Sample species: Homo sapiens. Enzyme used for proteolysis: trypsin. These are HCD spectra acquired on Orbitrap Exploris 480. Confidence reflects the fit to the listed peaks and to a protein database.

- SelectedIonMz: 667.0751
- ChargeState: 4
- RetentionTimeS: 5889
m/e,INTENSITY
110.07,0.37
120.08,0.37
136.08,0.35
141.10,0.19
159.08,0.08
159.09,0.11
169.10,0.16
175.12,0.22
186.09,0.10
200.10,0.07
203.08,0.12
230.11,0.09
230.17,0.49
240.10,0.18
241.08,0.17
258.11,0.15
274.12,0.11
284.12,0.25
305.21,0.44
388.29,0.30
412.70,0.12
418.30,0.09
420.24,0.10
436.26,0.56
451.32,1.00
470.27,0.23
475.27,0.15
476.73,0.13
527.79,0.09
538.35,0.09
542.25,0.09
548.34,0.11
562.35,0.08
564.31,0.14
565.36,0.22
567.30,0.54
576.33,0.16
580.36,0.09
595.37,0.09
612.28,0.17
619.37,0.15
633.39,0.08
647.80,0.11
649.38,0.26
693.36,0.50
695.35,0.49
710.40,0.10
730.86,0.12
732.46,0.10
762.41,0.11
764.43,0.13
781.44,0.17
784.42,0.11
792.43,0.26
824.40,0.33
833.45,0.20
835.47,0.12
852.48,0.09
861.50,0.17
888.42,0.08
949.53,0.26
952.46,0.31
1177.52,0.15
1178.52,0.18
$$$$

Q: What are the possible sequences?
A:
1. [TMTpro]-MMQEQMTGAAMAMPADTNK[TMTpro] (99%)

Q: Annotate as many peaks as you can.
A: y1 451.32 | b1 436.26 | b2 567.30 | b3 695.35 | intact tag 305.21 | b4 824.40 | b5 952.46 | y6 949.53 | y3-NH3 649.38 | int PAD 284.12 | y2 565.36 | y4 781.44 | y6^2 475.27 | y2-NH3 548.34 | int AAM 274.12 | y5 852.48 | int TGA 230.11 | int GAA 200.10

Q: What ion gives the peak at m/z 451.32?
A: Identity of m/z 451.32: y1 - the last residue (K), charge 1+.

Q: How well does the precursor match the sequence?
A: m/z (calc) = 667.0748; error = +0.5 ppm.

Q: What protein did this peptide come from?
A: ER membrane protein complex subunit 3 (EMC3, Q9P0I2), residues 198 to 216.